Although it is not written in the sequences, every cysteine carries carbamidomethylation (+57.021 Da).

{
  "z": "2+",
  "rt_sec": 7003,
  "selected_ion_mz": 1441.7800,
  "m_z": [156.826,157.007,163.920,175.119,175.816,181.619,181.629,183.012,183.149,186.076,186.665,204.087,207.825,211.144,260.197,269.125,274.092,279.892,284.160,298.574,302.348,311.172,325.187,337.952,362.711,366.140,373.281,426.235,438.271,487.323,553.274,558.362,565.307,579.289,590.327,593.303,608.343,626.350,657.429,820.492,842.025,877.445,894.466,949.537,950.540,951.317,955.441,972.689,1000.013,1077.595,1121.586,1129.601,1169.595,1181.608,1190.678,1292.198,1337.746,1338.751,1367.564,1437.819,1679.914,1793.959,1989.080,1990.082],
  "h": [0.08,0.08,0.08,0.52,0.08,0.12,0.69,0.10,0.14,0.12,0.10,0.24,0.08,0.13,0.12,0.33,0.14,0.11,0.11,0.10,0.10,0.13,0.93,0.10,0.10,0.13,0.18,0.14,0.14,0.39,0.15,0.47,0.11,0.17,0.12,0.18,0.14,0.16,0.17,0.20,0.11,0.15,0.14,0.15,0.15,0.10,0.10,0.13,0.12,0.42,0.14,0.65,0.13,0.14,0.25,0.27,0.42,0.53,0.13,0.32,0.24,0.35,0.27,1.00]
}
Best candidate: ISTPLNPGNPVNNQVFIQEYVANLLK [highly likely, 90%]
Mods: none | Formula: C131H208N34O39 | Intensity explained: 46% | Observed mass: 2881.545 Da | Order not fixed by the main ion series: I1-N6, P7-N9, P10-V15, L25-K26
Peak annotations: 325.187 [PLN internal] | 1338.751 [y11 iso1] | 558.362 [y5] | 1337.746 [y11] | 1077.595 [y9] | 487.323 [y4] | 269.125 [NPG internal] | 1989.080 [y17] | 1190.678 [y10] | 820.492 [y7] | 373.281 [y3] | 593.303 [PLNPGN internal] | 657.429 [y6] | 579.289 [PGNPVN internal] | 626.350 [b6] | 553.274 [PVNNQ internal] | 877.445 [b9-NH3] | 950.540 [y8 iso1] | 949.537 [y8] | 608.343 [b6-H2O] | 426.235 [TPLN internal] | 894.466 [b9] | 311.172 [NPV internal] | 260.197 [y2] | 284.160 [b3-H2O]

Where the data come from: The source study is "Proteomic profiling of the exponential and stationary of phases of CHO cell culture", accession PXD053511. Sample from Cricetulus griseus. Sample conditions: strain: CHO-K1GS (non-antibody producing); material: cell pellet; medium: CD FortiCHO with 4 mM L-glutamine; treatment: cycloheximide before harvest; dose: 100 µg/ml for 5 min; time: 96 h (exponential phase). Cleaved with trypsin. Recorded with HCD fragmentation (instrument: Orbitrap Eclipse).